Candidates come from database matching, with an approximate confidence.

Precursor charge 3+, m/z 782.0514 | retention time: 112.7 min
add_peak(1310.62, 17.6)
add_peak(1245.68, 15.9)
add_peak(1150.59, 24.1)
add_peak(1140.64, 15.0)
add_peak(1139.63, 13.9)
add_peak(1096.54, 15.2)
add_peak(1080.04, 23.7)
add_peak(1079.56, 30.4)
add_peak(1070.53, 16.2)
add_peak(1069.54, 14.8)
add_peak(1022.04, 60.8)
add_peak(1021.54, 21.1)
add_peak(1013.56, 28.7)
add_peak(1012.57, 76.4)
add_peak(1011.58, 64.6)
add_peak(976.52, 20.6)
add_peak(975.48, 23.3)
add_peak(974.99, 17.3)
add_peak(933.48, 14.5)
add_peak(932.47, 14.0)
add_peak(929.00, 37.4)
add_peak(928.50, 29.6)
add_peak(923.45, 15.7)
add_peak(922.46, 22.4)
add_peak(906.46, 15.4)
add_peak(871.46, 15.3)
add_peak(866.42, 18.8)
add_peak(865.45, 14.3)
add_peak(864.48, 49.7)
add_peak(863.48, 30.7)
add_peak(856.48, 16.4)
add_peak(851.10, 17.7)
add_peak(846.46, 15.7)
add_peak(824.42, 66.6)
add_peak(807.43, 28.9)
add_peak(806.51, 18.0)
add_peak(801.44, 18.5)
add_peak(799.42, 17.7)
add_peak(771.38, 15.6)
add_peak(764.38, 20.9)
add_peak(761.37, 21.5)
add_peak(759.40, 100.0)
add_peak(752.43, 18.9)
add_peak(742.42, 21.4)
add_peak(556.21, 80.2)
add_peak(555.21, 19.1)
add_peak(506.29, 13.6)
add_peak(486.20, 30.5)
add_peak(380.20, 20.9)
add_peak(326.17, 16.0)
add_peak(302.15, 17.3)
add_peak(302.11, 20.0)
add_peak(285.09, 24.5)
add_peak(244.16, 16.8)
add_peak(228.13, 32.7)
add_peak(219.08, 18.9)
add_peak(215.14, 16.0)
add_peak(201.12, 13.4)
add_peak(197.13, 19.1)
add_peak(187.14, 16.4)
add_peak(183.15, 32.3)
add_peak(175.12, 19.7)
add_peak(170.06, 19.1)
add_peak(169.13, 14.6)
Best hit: VQTDPPSVPIC(cam)DLYPN(deam)GVFPK (leaning)
Fragment matches:
m/z 228.13: b2
m/z 244.16: y2
m/z 380.20: y7++
m/z 759.40: y7
m/z 824.42: b8
m/z 922.46: y8
m/z 1310.62: y11

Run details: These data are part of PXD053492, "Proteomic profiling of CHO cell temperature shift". This sample is of Cricetulus griseus origin. Sample conditions: strain: CHO-K1 (monoclonal antibody producing); material: cells; medium: SFM-II; treatment: 37 °C (no shift). Digestion of the proteins employed trypsin. Setup: Orbitrap Eclipse, HCD.